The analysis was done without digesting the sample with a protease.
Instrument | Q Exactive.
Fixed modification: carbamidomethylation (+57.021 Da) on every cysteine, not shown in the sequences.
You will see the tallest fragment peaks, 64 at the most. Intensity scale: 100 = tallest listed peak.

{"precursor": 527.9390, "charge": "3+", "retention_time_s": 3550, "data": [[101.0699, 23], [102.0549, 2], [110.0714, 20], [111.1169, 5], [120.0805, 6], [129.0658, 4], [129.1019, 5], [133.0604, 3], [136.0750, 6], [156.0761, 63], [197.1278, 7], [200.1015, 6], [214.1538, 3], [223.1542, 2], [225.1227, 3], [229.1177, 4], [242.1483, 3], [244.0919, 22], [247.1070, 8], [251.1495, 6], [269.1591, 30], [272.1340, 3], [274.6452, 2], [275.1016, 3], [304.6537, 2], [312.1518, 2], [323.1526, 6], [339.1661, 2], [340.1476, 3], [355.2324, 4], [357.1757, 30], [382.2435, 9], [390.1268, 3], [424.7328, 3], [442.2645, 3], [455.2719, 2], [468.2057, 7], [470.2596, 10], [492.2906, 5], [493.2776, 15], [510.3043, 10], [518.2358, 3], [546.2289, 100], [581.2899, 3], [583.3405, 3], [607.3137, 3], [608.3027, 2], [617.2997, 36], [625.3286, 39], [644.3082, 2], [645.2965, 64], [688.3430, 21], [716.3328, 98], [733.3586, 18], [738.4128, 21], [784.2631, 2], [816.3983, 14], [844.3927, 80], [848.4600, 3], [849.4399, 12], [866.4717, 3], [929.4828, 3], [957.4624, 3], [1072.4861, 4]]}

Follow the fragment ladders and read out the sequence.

The precursor m/z of 527.9390 at charge 3+ translates to a neutral mass of 1580.795 Da.

y ladder, starting at 19.018 for water plus a proton, read from the C-terminus:
y1 156.0761: +137.0583 = H
y2 269.1591: +113.0830 = L/I
y3 382.2435: +113.0844 = L/I
y4 510.3043: +128.0608 = Q
y5 625.3286: +115.0243 = D
y6 738.4128: +113.0842 = L/I
y7 866.4717: +128.0589 = Q
Last y ion to MH+: 715.33 = a stretch of undetermined residues

b ions: N-terminus first, starting mass one proton (1.007):
b(n) 275.1016: +274.0943 = a stretch of undetermined residues
b(n) 390.1268: +115.0252 = D
b(n) 546.2289: +156.1021 = R
b(n) 645.2965: +99.0676 = V
b(n) 716.3328: +71.0363 = A
b(n) 844.3927: +128.0599 = Q

Result: [gap 274.0943]DRVAQLDQLLH, incomplete where a mass is shown. Leu and Ile weigh the same, so both are written L.

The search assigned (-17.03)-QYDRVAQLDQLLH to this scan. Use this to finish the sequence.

(-17.03)-QY weighs 274.095, for the gap of 274.0943.
The whole peptide comes to 1580.795 Da, against 1580.795 measured.

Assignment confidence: 99%
Annotation:
101.0699,Q immonium
110.0714,H immonium
136.0750,Y immonium
156.0761,y1
200.1015,internal-AQ
214.1538,internal-QL-28
229.1177,internal-LD
242.1483,internal-QL
244.0919,internal-DQ
247.1070,a2
251.1495,y2-18
269.1591,y2
272.1340,internal-DR
275.1016,b2
304.6537,y5-17^2+
323.1526,b5^2+
355.2324,internal-QLL
357.1757,internal-QLD
382.2435,y3
390.1268,b3
424.7328,y7-18^2+
455.2719,internal-RVAQ
470.2596,internal-LDQL
492.2906,y4-18
493.2776,y4-17
510.3043,y4
518.2358,a4
546.2289,b4
607.3137,y5-18
608.3027,y5-17
617.2997,a5
625.3286,y5
645.2965,b5
688.3430,a6
716.3328,b6
738.4128,y6
816.3983,a7
844.3927,b7
848.4600,y7-18
849.4399,y7-17
866.4717,y7